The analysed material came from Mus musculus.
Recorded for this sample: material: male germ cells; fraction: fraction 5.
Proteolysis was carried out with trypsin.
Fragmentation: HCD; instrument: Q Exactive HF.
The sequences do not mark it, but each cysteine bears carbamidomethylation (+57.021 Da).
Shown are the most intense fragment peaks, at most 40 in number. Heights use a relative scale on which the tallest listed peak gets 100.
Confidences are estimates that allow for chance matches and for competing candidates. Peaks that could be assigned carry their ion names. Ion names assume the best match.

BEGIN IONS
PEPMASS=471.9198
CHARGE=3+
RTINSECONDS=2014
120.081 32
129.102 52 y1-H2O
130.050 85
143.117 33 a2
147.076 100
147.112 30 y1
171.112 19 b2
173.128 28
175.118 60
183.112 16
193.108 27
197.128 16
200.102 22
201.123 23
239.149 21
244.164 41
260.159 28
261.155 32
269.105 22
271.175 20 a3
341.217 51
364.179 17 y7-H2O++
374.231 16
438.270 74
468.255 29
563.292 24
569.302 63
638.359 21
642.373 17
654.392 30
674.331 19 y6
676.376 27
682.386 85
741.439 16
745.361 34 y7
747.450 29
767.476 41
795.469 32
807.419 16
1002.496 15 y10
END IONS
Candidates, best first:
1. VAQLSAVAGTHMTK [highly likely]
Bonds covered: 5 of 13
Organism: Mus musculus